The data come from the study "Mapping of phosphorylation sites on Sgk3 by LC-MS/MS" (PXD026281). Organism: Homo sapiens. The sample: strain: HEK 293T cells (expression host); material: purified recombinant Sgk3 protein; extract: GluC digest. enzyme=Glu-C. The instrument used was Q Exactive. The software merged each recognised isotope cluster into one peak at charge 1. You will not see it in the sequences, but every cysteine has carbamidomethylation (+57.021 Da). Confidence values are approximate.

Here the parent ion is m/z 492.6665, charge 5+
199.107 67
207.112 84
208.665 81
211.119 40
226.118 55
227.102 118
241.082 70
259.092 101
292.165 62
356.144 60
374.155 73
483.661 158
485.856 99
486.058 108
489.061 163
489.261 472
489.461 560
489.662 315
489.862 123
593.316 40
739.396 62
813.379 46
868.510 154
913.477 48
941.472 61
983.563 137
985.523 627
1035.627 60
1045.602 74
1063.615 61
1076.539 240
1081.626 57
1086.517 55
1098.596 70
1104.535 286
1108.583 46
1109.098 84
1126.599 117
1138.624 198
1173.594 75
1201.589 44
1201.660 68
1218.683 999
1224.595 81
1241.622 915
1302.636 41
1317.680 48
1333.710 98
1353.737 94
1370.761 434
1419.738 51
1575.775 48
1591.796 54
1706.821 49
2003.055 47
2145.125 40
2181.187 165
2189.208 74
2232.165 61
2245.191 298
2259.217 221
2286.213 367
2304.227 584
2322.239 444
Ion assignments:
1218.683  y10
1333.710  y11
1591.796  y13
1706.821  y14
2232.165  y18
868.510  b7
1126.599  b9
1241.622  b10
1109.098  b18 2+
2304.227  b19
1201.660  y10-NH3
211.119  b2-NH3
1108.583  b9-H2O
1224.595  b10-NH3
2286.213  b19-H2O
1098.596  a9
489.061  parent-H2O 5+
489.261  parent-NH3 5+
241.082  internal EE-H2O
259.092  internal EE
489.461  parent-NH3 5+ iso1
489.662  parent-NH3 5+ iso2
489.862  parent-NH3 5+ iso3
Putative peptide: ARIRQKDEEDKARFRGIFSH, probability 0.90
Molecular formula: C106H171N37O31
Calculated monoisotopic mass: 2458.2942 Da
Error: +0.8 ppm
Bond coverage: 7 of 19
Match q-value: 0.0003
Source protein: AH receptor-interacting protein (AIP, O00170)
Position in protein: 311-330
Taxon: Homo sapiens
Measured neutral mass: 2458.296 Da
Residues whose order the peaks leave open: A1-R2, I3-K6, K11-F18